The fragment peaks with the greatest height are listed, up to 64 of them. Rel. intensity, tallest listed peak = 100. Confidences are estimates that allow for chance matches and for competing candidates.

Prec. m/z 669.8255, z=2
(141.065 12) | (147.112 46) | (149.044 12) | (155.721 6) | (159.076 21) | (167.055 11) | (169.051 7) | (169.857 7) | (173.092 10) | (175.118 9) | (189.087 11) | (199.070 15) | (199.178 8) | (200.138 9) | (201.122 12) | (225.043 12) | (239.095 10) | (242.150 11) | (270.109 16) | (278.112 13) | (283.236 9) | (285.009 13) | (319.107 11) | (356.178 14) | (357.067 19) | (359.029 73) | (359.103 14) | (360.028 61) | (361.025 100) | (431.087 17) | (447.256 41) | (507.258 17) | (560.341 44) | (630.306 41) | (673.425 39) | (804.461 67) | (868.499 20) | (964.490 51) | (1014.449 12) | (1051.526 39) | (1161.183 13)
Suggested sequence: ASESC[+57.0215]MILNSVK
Confidence: 99%
Elemental formula: C54H95N15O20S2 | Monoisotopic mass: 1337.6319 Da | Error: +3.4 ppm | Intensity explained: 39% | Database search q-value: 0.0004 | Protein: Putative redox protein (Bd0909, Q6MPE6) | Protein positions: 123-134 | Taxon: Bdellovibrio bacteriovorus | Measured neutral mass: 1337.636 Da
Peak assignments: 141.065 is b2-H2O, 147.112 is y1, 159.076 is b2, 270.109 is b3-H2O, 447.256 is y4, 560.341 is y5, 673.425 is y6, 804.461 is y7, 964.490 is y8, 1051.526 is y9

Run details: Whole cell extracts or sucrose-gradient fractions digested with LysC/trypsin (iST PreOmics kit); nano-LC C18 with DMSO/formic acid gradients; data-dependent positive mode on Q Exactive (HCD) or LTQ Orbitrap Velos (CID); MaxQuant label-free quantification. Sample conditions: organism: Bdellovibrio bacteriovorus; material: cells; extract: whole cell extract; method: Q Exactive, HCD, 120 min gradient. Protease used: trypsin. Peptides were fragmented with HCD.